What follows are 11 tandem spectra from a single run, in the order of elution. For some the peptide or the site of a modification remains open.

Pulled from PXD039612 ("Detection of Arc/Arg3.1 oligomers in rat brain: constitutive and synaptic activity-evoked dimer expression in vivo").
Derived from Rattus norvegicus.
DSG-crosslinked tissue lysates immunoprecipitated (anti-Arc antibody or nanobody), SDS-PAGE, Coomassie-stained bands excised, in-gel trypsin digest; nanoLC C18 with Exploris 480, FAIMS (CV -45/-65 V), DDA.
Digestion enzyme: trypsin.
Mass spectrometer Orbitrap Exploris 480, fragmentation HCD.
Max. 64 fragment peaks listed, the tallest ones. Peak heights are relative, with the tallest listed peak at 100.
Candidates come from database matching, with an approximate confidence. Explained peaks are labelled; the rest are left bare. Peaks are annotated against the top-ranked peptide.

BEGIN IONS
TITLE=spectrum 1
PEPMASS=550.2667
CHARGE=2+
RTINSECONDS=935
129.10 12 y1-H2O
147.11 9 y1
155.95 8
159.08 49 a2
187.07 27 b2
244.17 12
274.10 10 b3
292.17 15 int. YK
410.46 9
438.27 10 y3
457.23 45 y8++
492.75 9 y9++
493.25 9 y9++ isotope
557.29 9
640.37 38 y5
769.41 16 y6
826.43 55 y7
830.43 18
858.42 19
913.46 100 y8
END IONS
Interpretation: DASGETTYKK [0.99]
Source protein: Phosphatidylinositol 4-phosphate 5-kinase type-1 gamma (Pip5k1c, Q5I6B8)
Observed mass: 1098.519 Da
Peptide ends: one end was not made by the enzyme

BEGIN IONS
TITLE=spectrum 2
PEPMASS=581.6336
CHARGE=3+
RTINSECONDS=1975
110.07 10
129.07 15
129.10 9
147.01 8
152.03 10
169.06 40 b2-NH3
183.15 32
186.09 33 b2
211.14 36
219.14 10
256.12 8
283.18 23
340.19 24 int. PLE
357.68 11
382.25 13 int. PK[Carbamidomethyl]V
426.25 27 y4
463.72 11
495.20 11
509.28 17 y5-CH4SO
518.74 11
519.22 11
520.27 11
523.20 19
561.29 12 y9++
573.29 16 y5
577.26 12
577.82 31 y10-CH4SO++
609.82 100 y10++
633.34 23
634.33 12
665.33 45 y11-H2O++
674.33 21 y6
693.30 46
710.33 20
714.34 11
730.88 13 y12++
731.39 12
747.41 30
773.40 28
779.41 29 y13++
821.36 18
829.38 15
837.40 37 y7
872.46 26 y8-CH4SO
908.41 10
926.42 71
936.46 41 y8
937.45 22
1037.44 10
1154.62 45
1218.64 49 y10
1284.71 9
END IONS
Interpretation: GQPLEPK[Carbamidomethyl]VYTM[Oxidation]GPPR [0.90]
Observed mass: 1741.879 Da

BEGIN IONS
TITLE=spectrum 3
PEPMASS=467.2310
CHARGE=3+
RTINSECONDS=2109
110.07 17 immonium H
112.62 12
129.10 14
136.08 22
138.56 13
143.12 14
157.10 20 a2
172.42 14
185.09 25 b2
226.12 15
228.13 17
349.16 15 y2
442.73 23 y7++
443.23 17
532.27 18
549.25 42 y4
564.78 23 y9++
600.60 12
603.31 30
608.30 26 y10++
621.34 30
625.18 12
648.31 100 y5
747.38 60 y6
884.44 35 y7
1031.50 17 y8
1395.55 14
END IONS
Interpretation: SPSPFHVVAEC[Carbamidomethyl]R[Methyl] [0.70]; else SPSPFHVVAE[Methyl]C[Carbamidomethyl]R [0.15]
The fragments leave the site open.
Source protein: Aspartyl aminopeptidase (Dnpep, A6JW17)
Observed mass: 1398.671 Da

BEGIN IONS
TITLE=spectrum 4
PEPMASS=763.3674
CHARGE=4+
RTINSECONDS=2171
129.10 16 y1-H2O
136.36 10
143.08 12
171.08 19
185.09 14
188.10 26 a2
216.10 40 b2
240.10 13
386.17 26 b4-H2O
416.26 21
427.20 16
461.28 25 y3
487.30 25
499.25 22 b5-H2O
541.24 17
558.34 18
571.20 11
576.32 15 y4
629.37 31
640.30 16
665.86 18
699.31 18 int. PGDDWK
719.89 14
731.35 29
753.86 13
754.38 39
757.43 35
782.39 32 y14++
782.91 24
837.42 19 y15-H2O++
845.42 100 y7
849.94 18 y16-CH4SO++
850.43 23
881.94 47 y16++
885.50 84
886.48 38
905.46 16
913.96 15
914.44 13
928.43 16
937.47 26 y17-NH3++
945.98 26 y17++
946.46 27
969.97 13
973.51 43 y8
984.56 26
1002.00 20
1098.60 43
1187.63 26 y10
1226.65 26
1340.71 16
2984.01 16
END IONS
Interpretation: NTSTINN[Deamidated]GTQQQAQSM[Oxidation]AATIKPGDDWKK [0.70]; else NTSTIN[Deamidated]NGTQQQAQSM[Oxidation]AATIKPGDDWKK [0.10]
Observed mass: 3049.440 Da

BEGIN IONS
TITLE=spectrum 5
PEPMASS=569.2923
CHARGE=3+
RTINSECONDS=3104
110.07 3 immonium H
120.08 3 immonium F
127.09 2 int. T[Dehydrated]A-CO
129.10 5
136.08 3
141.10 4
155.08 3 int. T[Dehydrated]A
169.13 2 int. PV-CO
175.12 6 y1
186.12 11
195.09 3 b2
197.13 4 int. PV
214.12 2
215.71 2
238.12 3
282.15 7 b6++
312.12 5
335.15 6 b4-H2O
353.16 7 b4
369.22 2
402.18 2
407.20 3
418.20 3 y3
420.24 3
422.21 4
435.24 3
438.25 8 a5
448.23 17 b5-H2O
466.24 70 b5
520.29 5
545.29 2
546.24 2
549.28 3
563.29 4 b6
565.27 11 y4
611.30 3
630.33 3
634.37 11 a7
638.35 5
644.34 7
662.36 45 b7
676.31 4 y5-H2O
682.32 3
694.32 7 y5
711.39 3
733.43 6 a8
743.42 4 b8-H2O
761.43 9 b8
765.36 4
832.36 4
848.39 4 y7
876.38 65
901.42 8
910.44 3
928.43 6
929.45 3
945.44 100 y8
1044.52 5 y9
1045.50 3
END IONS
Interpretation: HGGTIPVVPT[Dehydrated]AEFQDR [0.90]
Source protein: Glutamate dehydrogenase 1, mitochondrial (Glud1, P10860)
Observed mass: 1704.855 Da

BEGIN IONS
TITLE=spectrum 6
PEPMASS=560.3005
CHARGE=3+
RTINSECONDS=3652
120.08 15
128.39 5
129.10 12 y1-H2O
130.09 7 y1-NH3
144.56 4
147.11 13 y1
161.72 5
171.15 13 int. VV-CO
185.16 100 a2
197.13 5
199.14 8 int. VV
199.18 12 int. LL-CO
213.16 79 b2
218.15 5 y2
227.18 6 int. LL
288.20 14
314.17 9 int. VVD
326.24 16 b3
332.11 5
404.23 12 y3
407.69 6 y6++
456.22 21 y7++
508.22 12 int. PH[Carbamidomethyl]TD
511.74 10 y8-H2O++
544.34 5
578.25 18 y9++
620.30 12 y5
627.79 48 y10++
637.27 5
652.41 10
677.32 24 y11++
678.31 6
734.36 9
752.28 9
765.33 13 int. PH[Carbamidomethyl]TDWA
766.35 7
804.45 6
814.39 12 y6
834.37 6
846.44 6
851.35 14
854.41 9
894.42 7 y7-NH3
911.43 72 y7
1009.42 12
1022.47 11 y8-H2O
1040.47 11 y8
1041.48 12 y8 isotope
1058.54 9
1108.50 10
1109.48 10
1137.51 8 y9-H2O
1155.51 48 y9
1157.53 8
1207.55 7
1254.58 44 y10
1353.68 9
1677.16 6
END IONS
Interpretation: VLLVVDEPH[Carbamidomethyl]TDWAK [0.70]
Observed mass: 1677.880 Da

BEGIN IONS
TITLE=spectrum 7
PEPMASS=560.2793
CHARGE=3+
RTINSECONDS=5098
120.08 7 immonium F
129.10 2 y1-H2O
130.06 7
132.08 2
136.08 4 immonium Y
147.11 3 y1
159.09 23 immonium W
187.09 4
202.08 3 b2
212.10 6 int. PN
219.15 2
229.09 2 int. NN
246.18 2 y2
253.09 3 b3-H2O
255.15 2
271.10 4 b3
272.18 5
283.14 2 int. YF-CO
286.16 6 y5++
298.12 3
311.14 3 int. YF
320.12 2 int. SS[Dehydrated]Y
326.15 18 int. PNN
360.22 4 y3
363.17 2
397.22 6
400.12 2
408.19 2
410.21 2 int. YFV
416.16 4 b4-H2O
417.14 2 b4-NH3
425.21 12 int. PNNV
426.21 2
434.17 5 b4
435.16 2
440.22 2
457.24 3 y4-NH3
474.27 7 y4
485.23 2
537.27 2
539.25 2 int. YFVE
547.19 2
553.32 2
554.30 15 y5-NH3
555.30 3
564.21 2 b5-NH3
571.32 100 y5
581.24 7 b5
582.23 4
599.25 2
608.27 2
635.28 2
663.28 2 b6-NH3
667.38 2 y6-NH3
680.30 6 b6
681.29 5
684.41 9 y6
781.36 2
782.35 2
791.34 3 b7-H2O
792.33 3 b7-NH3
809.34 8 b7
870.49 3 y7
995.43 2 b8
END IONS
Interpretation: NSS[Dehydrated]YFVEWIPNNVK [0.85]; else NS[Dehydrated]SYFVEWIPNNVK [0.05]
The fragments leave the site open.
Observed mass: 1677.816 Da

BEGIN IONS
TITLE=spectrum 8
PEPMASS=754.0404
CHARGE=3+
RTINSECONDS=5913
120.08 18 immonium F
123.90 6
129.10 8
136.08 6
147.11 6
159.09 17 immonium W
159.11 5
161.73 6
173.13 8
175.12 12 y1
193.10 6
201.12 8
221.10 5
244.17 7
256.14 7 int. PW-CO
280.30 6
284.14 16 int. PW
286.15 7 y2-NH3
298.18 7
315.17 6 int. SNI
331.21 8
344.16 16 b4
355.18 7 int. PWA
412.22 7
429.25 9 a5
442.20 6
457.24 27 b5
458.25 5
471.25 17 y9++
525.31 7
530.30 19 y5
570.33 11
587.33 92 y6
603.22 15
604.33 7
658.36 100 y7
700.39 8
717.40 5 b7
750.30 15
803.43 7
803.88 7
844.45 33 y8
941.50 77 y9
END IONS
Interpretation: AASNIIFSN[Deamidated]GDLDPWAGGGIQR [0.80]; else AASNIIFSNGDLDPWAGGGIQR with an M+1 precursor [0.10]
A deamidated peptide is hard to tell from a heavier isotope of the unmodified one.
Source protein: Dipeptidyl peptidase 2 (Dpp7, Q9EPB1)
Observed mass: 2259.099 Da

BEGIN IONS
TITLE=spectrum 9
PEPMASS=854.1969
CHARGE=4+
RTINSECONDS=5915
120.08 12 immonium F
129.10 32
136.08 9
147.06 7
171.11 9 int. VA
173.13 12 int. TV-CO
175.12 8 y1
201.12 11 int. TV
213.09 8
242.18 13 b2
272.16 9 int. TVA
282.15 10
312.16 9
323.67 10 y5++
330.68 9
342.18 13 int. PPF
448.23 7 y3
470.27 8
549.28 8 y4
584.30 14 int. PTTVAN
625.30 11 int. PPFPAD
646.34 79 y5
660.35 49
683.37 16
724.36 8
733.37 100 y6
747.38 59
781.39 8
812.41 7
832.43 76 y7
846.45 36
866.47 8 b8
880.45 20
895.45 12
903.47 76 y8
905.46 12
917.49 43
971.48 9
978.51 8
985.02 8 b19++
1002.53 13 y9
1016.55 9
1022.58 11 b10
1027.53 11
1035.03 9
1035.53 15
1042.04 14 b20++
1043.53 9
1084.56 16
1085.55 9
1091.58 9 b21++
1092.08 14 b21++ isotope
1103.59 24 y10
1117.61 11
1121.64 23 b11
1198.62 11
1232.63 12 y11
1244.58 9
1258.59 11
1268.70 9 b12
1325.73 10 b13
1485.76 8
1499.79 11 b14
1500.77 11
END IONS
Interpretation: LKPPFPADVGVFGC[Propionamide]PTTVANVETVAVSPTIC[Carbamidomethyl]R [0.85]
Source protein: NADH dehydrogenase [ubiquinone] flavoprotein 1, mitochondrial (Ndufv1, A0A8I6ALF5)
Observed mass: 3412.758 Da

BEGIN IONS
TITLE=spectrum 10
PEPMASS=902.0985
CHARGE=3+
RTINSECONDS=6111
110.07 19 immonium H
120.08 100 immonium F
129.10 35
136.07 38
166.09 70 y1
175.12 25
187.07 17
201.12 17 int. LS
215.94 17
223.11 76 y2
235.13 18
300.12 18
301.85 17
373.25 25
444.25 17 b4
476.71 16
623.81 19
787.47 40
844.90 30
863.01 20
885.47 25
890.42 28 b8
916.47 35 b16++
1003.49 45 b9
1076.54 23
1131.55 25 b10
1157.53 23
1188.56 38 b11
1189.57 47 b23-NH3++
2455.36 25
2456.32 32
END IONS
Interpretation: KLSDQC[Carbamidomethyl]TGLQGFLVFHSFGGGTGSGF [0.90]
Source protein: Tubulin alpha-4A chain (Tuba4a, Q5XIF6)
Observed mass: 2703.274 Da
Peptide ends: one end was not made by the enzyme

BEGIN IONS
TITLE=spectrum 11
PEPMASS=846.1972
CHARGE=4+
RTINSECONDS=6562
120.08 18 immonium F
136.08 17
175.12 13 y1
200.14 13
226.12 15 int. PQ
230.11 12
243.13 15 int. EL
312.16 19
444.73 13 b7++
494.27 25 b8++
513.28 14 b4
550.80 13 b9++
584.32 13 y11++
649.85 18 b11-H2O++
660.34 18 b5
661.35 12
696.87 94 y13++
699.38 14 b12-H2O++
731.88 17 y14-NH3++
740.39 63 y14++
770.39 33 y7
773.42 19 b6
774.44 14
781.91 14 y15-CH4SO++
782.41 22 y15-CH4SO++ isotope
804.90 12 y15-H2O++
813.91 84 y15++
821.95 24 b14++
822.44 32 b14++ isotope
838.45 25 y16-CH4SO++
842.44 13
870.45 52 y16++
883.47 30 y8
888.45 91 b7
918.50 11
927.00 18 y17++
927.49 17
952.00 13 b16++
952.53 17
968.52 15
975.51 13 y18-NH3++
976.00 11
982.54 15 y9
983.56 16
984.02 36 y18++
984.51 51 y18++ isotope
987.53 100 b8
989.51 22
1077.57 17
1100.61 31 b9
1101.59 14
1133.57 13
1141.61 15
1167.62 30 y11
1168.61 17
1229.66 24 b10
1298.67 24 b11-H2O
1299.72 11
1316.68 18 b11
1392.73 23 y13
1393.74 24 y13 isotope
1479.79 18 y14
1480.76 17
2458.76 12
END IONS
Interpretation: RNELFLDVLESVNLLM[Oxidation]SPQGQVLSAH[Carbamidomethyl]VSGR [0.70]
Observed mass: 3380.760 Da